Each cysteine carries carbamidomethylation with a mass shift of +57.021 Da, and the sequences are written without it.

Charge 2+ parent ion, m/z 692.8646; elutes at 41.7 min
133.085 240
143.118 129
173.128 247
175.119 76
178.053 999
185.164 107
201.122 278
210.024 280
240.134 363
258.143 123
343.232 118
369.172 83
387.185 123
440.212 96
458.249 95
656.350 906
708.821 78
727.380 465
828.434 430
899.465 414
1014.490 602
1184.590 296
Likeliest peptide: VTGLDATAPTPWR
Probability: 99%
Formula: C62H97N17O19 | Matched intensity: 67% | Bonds covered: 9 of 12 | From protein: Phenylalanine--tRNA ligase beta subunit (pheT, A0A9R0UB49) | Residues: 255-267 | Observed mass: 1383.715 Da | Order not shown by the fragments: V1-T2, P9-T10, P11-W12
Ion assignments:
133.085 240 unassigned
143.118 129 unassigned
173.128 247 a2
175.119 76 y1
178.053 999 unassigned
185.164 107 unassigned
201.122 278 b2
210.024 280 unassigned
240.134 363 b3-H2O
258.143 123 b3
343.232 118 unassigned
369.172 83 unassigned
387.185 123 internal-TGLD
440.212 96 unassigned
458.249 95 y3
656.350 906 y5
708.821 78 unassigned
727.380 465 y6
828.434 430 y7
899.465 414 y8
1014.490 602 y9
1184.590 296 y11

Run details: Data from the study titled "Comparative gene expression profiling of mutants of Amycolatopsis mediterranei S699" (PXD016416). Sample species: Amycolatopsis mediterranei S699. The sample: material: cells. Peptides were generated by digestion with trypsin. MS/MS acquired on Q Exactive.